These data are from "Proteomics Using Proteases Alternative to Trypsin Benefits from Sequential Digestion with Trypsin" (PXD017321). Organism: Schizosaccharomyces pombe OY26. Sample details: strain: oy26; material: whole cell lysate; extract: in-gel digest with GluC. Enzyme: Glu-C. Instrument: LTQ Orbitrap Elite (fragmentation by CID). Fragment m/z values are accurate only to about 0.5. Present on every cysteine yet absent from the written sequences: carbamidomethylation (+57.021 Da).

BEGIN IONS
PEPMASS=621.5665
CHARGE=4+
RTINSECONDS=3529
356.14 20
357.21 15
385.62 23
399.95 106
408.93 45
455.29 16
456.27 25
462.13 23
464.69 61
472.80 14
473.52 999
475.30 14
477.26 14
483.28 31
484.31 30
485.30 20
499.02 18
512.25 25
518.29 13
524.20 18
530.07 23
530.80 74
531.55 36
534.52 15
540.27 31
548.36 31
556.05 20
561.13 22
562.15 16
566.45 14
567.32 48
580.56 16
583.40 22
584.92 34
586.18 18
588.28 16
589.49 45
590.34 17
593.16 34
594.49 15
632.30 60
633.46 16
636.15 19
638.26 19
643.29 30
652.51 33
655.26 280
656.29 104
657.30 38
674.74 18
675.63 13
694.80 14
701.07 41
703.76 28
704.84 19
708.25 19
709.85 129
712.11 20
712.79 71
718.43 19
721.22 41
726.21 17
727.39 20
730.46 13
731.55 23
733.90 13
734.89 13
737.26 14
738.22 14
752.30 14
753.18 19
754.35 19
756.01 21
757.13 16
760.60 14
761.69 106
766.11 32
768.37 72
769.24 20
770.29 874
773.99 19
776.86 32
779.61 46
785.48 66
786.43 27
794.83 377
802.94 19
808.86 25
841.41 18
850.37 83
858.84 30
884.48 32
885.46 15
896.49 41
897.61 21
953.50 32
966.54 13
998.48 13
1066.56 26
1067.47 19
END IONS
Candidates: {"RYYGDLQGLNKDDARKKWGAE": 0.99}
PTMs: none | Molecular formula: C109H167N33O34 | Intensity explained: 60% | Backbone bonds with an ion: 10 of 20 | Source protein: Phosphoglycerate mutase (gpm1, P36623) | Residues whose order the peaks leave open: R1-Y3, K11-D13, A14-K17, W18-E21
Fragment assignments:
473.52  y12^3+ or y8^2+
770.29  b13^2+
794.83  y14^2+
655.26  b5
709.85  y12^2+
761.69  b13-NH3^2+
656.29  b5 13C
768.37  b6
896.49  b7
652.51  y11^2+
953.50  b8
766.11  y13^2+
540.27  b4
483.28  b3
1066.56  b9
462.13  y4
897.61  b7 13C
769.24  b6 13C
1067.47  b9 13C